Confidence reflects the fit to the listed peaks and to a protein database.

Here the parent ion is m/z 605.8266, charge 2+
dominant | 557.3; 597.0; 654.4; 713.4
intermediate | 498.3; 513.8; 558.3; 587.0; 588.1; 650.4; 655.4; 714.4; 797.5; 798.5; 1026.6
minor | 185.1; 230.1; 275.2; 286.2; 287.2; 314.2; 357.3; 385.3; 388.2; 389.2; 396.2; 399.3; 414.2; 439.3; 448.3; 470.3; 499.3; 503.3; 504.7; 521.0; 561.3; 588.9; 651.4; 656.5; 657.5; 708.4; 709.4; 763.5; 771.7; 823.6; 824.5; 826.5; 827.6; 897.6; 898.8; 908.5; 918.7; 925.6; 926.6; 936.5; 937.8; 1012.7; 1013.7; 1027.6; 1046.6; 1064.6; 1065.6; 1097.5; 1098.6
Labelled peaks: 275.2 -> y2+ +QK; 388.2 -> y3+ +I; 503.3 -> y4+ +D; 650.4 -> y5+ +F; 797.5 -> y6+ +F; 399.3 -> y6++; 925.6 -> y7+ +Q; 1026.6 -> y8+ +T; 513.8 -> y8++; 1097.5 -> y9+ +A; 185.1 -> b2+ +IA; 286.2 -> b3+ +T; 414.2 -> b4+ +Q; 561.3 -> b5+ +F; 708.4 -> b6+ +F; 936.5 -> b8+ +DI; 1064.6 -> b9+ +Q; 396.2 -> b4-H2O+; 1046.6 -> b9-H2O+; 597.0 -> precursor-H2O++; 389.2 -> y3+ isotope; 651.4 -> y5+ isotope; 709.4 -> b6+ isotope; 798.5 -> y6+ isotope; 926.6 -> y7+ isotope; 1027.6 -> y8+ isotope; 1065.6 -> b9+ isotope; 1098.6 -> y9+ isotope
Match: IATQFFDIQK - 99%
Modifications: none; Elemental formula: C57H87N13O16; Monoisotopic mass: 1209.6394 Da; Share of listed intensity explained: 43%; Backbone bonds with an ion: 9 of 9

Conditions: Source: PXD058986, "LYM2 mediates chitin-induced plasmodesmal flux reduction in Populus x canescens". The specimen is from Populus tremula x Populus alba. Experimental condition: strain: INRA 717-1B4; material: leaf; extract: chitin bead affinity pull-down, SDS-PAGE gel slice in-gel tryptic digest. The proteins underwent trypsin digestion. The mass spectrometer used for acquisition was LTQ Orbitrap Velos. Fragments were measured at unit resolution, so match them within 0.5 m/z.